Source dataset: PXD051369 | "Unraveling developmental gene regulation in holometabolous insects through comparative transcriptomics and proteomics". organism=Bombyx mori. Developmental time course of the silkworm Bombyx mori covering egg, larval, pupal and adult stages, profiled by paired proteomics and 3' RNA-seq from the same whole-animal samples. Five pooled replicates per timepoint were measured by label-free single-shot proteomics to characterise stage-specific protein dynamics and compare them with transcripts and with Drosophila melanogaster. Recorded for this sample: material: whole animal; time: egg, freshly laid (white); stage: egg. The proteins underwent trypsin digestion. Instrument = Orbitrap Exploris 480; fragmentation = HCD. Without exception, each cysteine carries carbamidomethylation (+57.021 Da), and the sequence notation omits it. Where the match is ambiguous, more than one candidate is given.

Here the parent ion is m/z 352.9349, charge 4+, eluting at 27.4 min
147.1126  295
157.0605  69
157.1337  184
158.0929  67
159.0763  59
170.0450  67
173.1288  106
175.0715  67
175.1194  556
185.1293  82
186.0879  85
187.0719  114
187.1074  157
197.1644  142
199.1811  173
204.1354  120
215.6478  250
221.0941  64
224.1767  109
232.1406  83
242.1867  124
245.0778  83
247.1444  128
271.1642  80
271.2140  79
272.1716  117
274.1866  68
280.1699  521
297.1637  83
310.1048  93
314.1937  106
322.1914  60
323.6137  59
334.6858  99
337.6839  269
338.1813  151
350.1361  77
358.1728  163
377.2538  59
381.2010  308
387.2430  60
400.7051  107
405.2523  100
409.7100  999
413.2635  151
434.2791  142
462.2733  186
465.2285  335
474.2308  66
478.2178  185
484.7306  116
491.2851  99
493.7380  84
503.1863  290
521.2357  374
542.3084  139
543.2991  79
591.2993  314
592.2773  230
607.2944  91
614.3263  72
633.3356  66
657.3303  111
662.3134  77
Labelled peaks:
175.1194,y1 +R
215.6478,y3++ +VR
280.1699,y4++ +E
337.6839,y5++ +D
381.2010,y6++ +S
409.7100,y7++ +G
474.2308,y8++ +E
242.1867,b2 +KI
405.2523,b3 +Y
462.2733,b4 +G
158.0929,y1-NH3
314.1937,y2-NH3
413.2635,y3-NH3
542.3084,y4-NH3
271.1642,y4-H2O++
657.3303,y5-NH3
400.7051,y7-H2O++
465.2285,y8-H2O++
493.7380,y9-H2O++
224.1767,b2-H2O
387.2430,b3-H2O
377.2538,a3
434.2791,a4
159.0763,internal GE-CO
187.0719,internal GE
221.0941,internal YG
245.0778,internal DE
350.1361,internal YGE
Top hit: KIYGEGSDEVRR
Estimated confidence: 0.99
PTMs: none; Molecular formula: C59H97N19O21; Precursor mass error: -0.1 ppm; Share of listed intensity explained: 53%; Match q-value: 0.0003; Protein: Protein SGT1 homolog (101742272, A0A8R2AQA2); Organism: Bombyx mori; Neutral mass: 1407.710 Da